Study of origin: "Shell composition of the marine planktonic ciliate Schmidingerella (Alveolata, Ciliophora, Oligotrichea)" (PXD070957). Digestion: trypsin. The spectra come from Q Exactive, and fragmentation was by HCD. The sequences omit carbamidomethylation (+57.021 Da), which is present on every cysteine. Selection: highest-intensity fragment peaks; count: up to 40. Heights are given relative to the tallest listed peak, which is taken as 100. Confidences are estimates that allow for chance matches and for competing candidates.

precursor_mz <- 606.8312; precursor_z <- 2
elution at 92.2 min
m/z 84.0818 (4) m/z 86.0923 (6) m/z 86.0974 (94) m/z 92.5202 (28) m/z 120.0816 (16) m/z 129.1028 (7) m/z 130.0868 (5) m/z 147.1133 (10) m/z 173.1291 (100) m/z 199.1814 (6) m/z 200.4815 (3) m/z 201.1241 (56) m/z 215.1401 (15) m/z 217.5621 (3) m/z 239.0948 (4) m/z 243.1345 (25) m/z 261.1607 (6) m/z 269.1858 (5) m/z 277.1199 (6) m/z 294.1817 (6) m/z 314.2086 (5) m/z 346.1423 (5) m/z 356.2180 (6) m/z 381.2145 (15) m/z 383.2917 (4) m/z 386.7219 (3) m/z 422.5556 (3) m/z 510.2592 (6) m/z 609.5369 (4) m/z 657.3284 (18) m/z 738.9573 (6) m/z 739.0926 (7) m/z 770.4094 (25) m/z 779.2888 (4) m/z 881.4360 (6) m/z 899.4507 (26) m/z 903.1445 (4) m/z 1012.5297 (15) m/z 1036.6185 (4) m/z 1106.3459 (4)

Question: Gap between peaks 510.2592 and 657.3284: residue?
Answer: The peaks are 147.0692 apart, matching phenylalanine (F) with residue mass 147.0684.

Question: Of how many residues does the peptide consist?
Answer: Peptide length = 10 residues.

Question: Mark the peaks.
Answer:
147.1133: y1+ +K
294.1817: y2+ +F
381.2145: y3+ +S
510.2592: y4+ +E
657.3284: y5+ +F
770.4094: y6+ +L
899.4507: y7+ +E
1012.5297: y8+ +I
201.1241: b2+ +SL
314.2086: b3+ +I
129.1028: y1-H2O+
130.0868: y1-NH3+
881.4360: y7-H2O+
173.1291: a2+
215.1401: int IE-CO
243.1345: int IE
261.1607: int LF
277.1199: int FE
356.2180: int LIE
84.0818: imm. K-NH3
86.0974: imm. L/I
120.0816: imm. F

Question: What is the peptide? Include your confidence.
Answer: SLIELFESFK (99%)

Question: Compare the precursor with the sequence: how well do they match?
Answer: +3.3 ppm, based on a calculated m/z of 606.8292.

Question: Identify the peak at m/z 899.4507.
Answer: m/z 899.4507 represents y7+, namely the last 7 residues (ELFESFK), charge 1+.